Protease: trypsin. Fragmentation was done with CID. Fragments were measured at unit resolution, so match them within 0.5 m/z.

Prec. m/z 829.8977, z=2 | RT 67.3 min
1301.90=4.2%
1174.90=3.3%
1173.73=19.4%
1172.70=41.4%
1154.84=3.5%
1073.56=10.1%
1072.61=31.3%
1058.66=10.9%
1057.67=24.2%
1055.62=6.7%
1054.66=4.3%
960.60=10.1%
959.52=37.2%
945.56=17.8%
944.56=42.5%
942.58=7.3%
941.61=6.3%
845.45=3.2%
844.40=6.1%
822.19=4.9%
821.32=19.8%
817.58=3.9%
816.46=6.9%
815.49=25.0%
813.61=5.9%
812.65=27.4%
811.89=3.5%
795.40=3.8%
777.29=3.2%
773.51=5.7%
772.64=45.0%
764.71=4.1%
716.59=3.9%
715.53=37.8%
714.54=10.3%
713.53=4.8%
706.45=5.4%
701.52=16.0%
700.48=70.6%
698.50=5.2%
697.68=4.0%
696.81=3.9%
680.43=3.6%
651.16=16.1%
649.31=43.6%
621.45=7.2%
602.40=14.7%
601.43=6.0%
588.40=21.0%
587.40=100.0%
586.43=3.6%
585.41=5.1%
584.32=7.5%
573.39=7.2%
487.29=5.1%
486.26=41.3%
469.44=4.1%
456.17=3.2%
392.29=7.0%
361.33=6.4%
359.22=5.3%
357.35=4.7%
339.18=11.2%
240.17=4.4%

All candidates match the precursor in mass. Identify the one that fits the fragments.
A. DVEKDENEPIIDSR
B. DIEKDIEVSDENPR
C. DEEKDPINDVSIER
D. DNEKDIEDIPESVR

Best fit: D
Matched b and y ions by option: 7 for A, 13 for B, 5 for C and 19 for D.

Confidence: firm, 99%
Annotated peaks:
359.22: b3
361.33: y3
469.44: b4-H2O
487.29: b4
584.32: b5-H2O
587.40: y5
588.40: y5+i
602.40: b5
651.16: y11²⁺
698.50: b6-NH3
700.48: y6
701.52: y6+i
715.53: b6 or y12²⁺
772.64: y13²⁺
815.49: y7
821.32: p-H2O²⁺
844.40: b7
845.45: b7+i
941.61: b8-H2O
942.58: b8-NH3
944.56: y8
945.56: y8+i
959.52: b8
960.60: b8+i
1054.66: b9-H2O
1055.62: b9-NH3
1057.67: y9
1058.66: y9+i
1072.61: b9
1073.56: b9+i
1172.70: y10
1173.73: y10+i